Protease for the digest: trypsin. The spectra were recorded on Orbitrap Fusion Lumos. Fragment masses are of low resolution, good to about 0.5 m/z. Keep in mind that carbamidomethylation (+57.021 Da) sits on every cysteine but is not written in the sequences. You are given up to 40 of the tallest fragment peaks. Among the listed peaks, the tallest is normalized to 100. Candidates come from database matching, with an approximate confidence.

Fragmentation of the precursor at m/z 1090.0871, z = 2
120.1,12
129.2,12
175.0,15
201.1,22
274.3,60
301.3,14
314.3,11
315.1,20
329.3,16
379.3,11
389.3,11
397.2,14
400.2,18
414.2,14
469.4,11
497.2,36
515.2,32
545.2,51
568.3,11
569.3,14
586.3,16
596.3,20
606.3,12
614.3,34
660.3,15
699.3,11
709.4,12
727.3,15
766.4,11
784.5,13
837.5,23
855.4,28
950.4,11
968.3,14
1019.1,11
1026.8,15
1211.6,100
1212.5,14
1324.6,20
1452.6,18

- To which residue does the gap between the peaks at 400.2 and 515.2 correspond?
  The gap equals 115.0 and corresponds to aspartate (D), which has a residue mass of 115.0.

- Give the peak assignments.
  {"y1": 175.0, "y2": 274.3, "y3": 389.3, "y5": 545.2, "y6": 660.3, "y12": 1211.6, "y12^2": 606.3, "y13": 1324.6, "y15": 1452.6, "b4": 329.3, "b5": 400.2, "b6": 515.2, "b7": 614.3, "b8": 727.3, "b9": 784.5, "b10": 855.4, "b6-H2O": 497.2, "b7-H2O": 596.3, "b8-H2O": 709.4, "b9-H2O": 766.4, "b11-H2O": 950.4, "a7": 586.3, "a8": 699.3, "y12 iso1": 1212.5}

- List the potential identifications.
  TGGLADVIGALPAAQIADGVDVR
Confidence in the match: confident

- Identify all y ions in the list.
  y1, y2, y3, y5, y6, y12, y13 and y15.

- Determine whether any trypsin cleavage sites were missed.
  Zero missed sites.

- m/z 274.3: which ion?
  The peak at m/z 274.3 belongs to y2, i.e. the last 2 residues (VR), charge 1+.